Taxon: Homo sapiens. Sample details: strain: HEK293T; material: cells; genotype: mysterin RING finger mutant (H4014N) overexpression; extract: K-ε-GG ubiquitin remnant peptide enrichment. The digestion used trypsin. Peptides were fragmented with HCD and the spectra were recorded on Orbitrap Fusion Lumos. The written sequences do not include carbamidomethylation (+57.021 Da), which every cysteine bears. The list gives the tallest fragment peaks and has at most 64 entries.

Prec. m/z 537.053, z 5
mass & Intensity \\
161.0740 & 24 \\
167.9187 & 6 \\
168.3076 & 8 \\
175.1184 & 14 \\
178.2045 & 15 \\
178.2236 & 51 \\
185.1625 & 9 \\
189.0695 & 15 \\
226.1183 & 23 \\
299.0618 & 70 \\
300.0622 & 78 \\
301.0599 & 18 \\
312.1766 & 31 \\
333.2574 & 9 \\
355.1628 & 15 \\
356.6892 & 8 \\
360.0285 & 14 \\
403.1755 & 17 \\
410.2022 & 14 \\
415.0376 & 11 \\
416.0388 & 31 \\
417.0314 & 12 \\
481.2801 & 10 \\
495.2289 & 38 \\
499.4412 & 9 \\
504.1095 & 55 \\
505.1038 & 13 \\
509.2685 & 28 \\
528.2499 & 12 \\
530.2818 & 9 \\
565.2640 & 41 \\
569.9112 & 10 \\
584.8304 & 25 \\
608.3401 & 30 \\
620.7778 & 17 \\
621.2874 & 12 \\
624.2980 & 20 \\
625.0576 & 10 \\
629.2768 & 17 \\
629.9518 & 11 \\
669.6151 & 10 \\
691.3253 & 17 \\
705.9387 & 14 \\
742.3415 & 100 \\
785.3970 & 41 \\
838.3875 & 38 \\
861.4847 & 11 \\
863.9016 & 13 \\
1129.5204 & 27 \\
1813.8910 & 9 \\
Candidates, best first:
1. GMPPQSVVCK(+114.04)PQEPGHFYSEHR [highly likely]
Modified residues: a diglycine remnant of ubiquitin on K10
Theoretical neutral mass: 2680.2275 Da
Matched intensity: 40%
Cleavages seen: 9 of 21
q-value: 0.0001
Organism: Homo sapiens
Neutral mass: 2680.229 Da
Assigned peaks:
y1 175.1184
y2 312.1766
y4 528.2499
y5 691.3253
y6 838.3875
y9 1129.5204
y9++ 565.2640
y12++ 742.3415
y12+++ 495.2289
y14+++ 629.2768
y20^5 499.4412
b2 189.0695
y10-H2O++ 620.7778
a2 161.0740
int(PQE) 355.1628
int(PPQS) 410.2022
int(PPQSVV) 608.3401